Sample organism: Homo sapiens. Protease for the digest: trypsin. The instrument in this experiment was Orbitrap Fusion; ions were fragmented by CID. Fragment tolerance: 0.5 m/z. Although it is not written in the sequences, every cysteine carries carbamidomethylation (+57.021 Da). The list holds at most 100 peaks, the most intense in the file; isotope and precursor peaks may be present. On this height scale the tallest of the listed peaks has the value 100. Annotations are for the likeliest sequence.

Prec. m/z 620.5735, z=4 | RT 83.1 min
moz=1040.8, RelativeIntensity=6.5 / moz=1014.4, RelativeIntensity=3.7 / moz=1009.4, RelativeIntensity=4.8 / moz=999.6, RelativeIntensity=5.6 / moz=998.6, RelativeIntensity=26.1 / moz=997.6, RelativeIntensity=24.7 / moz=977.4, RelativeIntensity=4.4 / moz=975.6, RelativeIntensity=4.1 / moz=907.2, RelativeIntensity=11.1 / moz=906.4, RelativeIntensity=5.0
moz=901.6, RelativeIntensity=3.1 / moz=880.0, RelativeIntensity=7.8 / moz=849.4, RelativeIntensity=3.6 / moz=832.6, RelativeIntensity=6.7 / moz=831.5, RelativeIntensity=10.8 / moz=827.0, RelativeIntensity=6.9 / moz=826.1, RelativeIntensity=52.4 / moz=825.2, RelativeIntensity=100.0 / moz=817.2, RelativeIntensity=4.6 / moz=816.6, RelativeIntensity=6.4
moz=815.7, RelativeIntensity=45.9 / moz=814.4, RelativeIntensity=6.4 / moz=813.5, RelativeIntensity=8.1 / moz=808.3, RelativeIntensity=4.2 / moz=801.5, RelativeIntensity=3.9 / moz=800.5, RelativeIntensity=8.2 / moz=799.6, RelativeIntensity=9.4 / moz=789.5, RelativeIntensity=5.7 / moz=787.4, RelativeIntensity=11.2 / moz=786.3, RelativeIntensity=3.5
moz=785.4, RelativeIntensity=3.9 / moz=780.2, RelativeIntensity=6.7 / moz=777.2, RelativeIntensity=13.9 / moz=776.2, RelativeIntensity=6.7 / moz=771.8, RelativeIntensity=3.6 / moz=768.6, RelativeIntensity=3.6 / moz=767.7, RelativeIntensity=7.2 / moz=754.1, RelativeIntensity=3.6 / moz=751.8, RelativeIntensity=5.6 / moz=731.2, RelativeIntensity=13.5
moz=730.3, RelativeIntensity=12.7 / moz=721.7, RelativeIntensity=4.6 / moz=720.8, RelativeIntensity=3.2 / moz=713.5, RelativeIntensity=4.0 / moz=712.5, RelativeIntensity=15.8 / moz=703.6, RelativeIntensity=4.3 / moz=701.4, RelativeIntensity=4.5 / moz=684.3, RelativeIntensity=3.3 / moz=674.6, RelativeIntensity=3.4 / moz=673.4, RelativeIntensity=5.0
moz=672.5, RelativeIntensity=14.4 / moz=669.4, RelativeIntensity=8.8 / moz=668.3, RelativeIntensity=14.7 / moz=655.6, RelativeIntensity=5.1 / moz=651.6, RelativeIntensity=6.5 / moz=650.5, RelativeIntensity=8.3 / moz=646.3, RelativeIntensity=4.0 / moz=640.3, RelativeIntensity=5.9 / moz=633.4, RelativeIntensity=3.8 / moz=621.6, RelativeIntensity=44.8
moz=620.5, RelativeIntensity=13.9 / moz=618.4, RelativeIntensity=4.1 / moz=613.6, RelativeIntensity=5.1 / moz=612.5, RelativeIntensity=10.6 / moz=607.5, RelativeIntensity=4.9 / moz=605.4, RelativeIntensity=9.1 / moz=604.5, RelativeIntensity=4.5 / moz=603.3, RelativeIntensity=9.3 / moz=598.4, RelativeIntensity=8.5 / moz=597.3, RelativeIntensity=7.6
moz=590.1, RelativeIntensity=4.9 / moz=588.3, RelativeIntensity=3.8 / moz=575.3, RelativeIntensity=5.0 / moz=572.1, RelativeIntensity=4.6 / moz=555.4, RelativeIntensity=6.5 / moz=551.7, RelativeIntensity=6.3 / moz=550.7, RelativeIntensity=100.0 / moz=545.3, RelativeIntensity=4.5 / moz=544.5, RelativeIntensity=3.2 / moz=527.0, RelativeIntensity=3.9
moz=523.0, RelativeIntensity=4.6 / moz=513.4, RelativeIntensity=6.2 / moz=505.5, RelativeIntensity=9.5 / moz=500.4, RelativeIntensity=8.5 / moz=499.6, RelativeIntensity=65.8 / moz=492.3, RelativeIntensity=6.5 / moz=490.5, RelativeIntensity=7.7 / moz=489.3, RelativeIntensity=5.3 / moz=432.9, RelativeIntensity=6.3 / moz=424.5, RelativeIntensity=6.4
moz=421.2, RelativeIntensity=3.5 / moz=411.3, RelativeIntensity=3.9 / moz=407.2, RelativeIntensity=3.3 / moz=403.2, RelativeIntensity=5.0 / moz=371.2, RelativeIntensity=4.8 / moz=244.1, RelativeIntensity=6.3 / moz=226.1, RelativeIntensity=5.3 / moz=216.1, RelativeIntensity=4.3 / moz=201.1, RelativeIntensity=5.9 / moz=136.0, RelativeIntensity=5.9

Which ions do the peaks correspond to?
550.7 y15+++; 825.2 y15++; 712.5 y13++; 668.3 b6; 672.5 y6; 831.5 b7; 505.5 y9++; 598.4 y11++; 650.5 b6-H2O; 813.5 b7-H2O; 832.6 b7 isotope; 555.4 b5; 136.0 imm Y; 673.4 y6 isotope; 575.3 y5; 785.4 y7

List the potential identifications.
EKPSILYPQDLADSHLPEEGLK, confident

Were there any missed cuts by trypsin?
None.

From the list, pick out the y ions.
y5, y6, y7, y9, y11, y13 and y15.